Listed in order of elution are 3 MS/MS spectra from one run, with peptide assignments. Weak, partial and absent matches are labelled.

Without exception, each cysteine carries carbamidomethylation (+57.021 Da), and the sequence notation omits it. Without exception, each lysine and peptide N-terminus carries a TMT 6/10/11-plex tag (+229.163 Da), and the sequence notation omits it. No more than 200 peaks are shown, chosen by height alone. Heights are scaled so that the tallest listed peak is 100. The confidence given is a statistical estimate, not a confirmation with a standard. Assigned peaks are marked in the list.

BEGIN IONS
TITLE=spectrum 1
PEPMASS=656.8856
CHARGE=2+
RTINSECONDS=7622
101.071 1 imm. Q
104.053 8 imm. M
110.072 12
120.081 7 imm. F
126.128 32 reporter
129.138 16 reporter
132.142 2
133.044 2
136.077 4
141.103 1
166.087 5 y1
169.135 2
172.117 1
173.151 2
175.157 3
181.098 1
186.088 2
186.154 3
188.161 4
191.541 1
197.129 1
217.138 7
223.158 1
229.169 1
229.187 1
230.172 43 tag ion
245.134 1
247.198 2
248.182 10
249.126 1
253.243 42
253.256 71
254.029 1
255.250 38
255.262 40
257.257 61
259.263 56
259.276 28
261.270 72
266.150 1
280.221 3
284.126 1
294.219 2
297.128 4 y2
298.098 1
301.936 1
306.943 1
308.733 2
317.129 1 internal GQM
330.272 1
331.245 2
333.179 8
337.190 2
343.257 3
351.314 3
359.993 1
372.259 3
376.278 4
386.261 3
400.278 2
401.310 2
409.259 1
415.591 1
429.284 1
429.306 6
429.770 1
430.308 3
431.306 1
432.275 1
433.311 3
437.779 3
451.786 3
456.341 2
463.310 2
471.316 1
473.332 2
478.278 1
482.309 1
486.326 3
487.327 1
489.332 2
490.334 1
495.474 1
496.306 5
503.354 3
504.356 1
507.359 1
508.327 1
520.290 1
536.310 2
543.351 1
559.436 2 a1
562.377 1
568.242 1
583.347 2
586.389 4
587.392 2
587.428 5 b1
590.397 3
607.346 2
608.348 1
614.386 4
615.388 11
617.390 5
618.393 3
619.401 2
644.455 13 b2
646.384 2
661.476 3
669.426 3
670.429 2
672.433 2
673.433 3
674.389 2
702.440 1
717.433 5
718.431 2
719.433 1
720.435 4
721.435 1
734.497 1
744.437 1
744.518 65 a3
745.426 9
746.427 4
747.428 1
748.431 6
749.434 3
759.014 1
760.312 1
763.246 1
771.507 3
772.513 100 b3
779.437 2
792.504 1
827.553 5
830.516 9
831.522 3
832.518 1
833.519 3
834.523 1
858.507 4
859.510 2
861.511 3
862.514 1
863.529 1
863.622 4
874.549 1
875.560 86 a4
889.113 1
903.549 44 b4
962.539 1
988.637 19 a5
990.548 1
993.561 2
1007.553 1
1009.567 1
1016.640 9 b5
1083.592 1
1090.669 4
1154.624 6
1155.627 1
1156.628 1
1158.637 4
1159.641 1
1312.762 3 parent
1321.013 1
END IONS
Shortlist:
1. KGQMIMF: 70%
2. another sequence or form: 30%

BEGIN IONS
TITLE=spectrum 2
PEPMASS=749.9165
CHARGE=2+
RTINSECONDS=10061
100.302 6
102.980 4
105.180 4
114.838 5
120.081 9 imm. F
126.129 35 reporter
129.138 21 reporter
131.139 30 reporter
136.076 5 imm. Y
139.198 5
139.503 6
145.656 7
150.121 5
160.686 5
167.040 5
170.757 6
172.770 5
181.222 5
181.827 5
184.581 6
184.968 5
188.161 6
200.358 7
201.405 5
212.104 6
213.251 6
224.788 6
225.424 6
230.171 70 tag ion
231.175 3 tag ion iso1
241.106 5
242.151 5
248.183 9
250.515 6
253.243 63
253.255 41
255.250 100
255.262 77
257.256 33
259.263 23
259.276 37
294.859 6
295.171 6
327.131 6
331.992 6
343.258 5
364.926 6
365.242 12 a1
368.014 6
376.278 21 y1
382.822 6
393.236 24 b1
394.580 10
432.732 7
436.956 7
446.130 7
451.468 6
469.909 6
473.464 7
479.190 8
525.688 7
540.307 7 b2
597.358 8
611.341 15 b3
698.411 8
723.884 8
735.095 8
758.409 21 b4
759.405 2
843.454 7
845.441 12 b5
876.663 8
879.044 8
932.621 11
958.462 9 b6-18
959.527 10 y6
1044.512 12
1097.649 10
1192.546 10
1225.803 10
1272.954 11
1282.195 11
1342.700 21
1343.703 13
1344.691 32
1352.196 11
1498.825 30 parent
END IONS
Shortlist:
1. YFAFSMFK: 75%
2. another sequence or form: 25%

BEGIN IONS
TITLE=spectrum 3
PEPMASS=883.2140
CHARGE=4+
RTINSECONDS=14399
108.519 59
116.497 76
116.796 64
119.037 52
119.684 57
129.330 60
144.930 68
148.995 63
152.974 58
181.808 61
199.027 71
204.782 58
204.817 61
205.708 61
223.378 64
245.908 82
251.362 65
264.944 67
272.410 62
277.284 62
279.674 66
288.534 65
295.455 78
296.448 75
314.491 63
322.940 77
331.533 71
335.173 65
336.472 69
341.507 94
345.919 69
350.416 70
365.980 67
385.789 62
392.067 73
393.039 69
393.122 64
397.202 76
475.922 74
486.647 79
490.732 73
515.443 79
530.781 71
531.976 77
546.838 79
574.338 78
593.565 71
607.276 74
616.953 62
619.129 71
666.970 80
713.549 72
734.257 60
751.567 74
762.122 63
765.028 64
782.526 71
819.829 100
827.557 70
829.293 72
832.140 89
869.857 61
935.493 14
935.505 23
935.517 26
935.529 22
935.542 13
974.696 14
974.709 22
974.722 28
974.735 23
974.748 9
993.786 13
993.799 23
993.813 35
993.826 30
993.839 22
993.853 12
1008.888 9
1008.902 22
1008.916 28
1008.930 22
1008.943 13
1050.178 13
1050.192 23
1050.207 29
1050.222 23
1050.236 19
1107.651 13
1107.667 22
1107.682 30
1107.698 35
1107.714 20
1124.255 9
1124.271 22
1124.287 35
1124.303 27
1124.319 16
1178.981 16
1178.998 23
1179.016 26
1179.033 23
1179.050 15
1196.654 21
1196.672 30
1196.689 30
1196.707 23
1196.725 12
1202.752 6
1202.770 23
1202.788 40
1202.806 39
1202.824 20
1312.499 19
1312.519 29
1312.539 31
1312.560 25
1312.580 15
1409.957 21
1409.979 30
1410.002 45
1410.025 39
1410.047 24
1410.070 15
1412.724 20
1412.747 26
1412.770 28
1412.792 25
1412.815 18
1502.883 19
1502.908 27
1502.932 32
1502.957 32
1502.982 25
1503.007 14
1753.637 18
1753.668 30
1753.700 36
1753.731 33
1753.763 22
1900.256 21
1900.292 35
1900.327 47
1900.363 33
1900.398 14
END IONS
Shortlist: unassigned

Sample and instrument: This one is from Mytilus galloprovincialis. Sample conditions: material: oocytes; multiplexed conditions: seawater control, DMSO 1.5 M, ethylene glycol 1.5 M, each cryoprotectant with flash freezing or monitored slow freezing; fraction: 8. The digest was prepared with trypsin. The measurements were made on LTQ Orbitrap Elite.